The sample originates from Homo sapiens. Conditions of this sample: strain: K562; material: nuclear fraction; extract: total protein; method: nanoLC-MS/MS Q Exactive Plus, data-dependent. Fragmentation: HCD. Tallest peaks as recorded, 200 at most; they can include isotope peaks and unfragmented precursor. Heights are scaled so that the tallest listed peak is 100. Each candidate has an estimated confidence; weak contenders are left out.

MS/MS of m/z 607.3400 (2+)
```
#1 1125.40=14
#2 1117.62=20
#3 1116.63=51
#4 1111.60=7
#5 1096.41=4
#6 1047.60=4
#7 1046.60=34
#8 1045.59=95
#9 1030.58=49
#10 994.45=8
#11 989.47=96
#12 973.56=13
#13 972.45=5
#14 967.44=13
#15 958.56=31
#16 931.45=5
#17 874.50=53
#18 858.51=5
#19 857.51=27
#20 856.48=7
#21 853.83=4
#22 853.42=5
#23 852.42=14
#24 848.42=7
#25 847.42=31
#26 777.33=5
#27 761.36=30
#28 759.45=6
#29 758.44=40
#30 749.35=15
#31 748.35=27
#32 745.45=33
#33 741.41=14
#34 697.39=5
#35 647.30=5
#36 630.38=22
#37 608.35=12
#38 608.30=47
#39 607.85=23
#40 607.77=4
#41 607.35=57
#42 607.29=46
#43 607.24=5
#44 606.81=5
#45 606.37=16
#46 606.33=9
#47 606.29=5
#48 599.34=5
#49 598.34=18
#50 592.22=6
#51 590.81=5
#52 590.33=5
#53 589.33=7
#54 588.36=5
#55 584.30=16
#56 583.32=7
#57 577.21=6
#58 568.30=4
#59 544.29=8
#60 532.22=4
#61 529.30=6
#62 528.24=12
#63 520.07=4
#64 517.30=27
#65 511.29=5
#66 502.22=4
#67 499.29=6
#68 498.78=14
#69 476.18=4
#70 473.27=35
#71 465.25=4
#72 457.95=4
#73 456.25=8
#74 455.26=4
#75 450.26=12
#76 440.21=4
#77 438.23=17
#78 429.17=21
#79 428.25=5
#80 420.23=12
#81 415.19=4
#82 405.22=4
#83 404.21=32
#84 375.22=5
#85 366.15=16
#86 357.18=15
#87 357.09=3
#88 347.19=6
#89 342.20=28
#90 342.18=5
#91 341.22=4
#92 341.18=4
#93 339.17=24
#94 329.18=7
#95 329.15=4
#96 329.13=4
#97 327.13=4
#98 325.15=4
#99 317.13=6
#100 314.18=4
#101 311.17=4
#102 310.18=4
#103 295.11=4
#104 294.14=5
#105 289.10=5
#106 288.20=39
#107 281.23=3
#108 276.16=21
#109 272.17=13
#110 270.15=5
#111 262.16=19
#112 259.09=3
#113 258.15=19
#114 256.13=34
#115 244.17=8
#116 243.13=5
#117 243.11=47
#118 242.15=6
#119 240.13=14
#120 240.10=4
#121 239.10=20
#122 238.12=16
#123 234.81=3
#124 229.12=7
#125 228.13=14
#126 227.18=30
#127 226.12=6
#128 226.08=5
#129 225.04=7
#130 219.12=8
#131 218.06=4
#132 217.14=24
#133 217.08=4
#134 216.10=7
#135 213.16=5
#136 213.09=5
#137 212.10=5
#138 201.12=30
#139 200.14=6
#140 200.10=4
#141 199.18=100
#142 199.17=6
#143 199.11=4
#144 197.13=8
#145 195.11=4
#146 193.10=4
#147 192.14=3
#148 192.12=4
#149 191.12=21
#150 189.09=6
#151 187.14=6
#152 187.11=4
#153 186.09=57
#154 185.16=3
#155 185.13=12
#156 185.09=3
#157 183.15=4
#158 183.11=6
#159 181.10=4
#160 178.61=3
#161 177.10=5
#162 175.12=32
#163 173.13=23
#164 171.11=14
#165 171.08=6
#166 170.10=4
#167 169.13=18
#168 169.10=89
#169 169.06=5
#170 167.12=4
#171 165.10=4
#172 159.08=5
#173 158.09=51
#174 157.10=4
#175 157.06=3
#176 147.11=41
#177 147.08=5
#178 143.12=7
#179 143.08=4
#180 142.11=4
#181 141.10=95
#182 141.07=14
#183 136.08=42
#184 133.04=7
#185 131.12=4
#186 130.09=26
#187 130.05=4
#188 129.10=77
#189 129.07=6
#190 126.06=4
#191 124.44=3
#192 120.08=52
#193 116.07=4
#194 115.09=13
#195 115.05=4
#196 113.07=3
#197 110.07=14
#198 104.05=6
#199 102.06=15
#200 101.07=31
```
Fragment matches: 147.11 (y(1) +K) | 276.16 (y(2) +E) | 347.19 (y(3) +A) | 404.21 (y(4) +G) | 517.30 (y(5) +L) | 630.38 (y(6) +I) | 758.44 (y(7) +Q) | 857.51 (y(8) +V) | 958.56 (y(9) +T) | 1045.59 (y(10) +S) | 1116.63 (y(11) +A) | 169.10 (b(2) +PA) | 256.13 (b(3) +S) | 357.18 (b(4) +T) | 456.25 (b(5) +V) | 584.30 (b(6) +Q) | 697.39 (b(7) +I) | 129.10 (y(1)-H2O) | 130.09 (y(1)-NH3) | 258.15 (y(2)-H2O) | 329.18 (y(3)-H2O) | 741.41 (y(7)-NH3) | 238.12 (b(3)-H2O) | 339.17 (b(4)-H2O) | 438.23 (b(5)-H2O) | 141.10 (a(2)) | 228.13 (a(3)) | 428.25 (a(5)) | 598.34 (p-H2O^2) | 607.35 (p^2) | 242.15 (LGA internal) | 341.22 (VQI internal) | 101.07 (Q immonium) | 102.06 (E immonium) | 142.11 (a(2)+i) | 170.10 (b(2)+i) | 405.22 (y(4)+i) | 607.85 (p^2+i) | 759.45 (y(7)+i) | 858.51 (y(8)+i) | 1046.60 (y(10)+i) | 1047.60 (y(10)+2i) | 1117.62 (y(11)+i)
Proposed peptide: PASTVQILGAEK, 0.99
Mods: none
Formula: C53H92N14O18
Theoretical neutral mass: 1212.6714 Da
Mass error: -4.9 ppm
Bond coverage: 11 of 11
Taxon: Homo sapiens
Precursor neutral mass: 1212.665 Da